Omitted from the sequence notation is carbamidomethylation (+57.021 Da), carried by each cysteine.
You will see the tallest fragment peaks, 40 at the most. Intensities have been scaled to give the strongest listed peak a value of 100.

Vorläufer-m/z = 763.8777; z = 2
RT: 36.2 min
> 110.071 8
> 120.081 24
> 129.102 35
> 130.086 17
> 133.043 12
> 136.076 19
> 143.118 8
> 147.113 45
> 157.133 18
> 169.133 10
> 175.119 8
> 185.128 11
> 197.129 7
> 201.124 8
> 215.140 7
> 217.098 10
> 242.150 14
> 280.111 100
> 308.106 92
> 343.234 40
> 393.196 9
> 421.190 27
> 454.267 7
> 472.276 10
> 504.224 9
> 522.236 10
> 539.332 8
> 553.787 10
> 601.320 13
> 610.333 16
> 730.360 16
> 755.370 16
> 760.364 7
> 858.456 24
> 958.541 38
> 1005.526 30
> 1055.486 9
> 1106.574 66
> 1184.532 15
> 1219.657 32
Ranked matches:
  CFITFKEEEPVK: fairly confident
PTMs: only the fixed ones
Theoretical neutral mass: 1525.7487 Da
Error: -5.1 ppm
Share of listed intensity explained: 82%
Bonds covered: 9 of 11
Source protein: Heterogeneous nuclear ribonucleoprotein D0 (HNRNPD, Q14103)
Species: Homo sapiens
Matched peaks: a2+ 280.111, b2+ 308.106, y9+ 1106.574, y1+ 147.113, y3+ 343.234, y1-H2O+ 129.102, y10+ 1219.657, y8+ 1005.526, b3+ 421.190, y7+ 858.456, F immonium 120.081, y1-NH3+ 130.086, parent-NH3++ 755.370, y10++ 610.333, y6+ 730.360, b9+ 1184.532, y5+ 601.320, a1+ 133.043, b4+ 522.236, y4+ 472.276, y9++ 553.787, internal PV-CO 169.133, b4-H2O+ 504.224, a3+ 393.196, b8+ 1055.486, internal IT 215.140, y4-H2O+ 454.267, internal PV 197.129

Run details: The sample material stems from Homo sapiens. Experimental condition: run type: fraction series; strain: Hep3B; material: cells; health: hepatocellular carcinoma; method: Q Exactive, data-dependent LC-MS/MS; fraction: fraction 11. The data were collected using HCD fragmentation.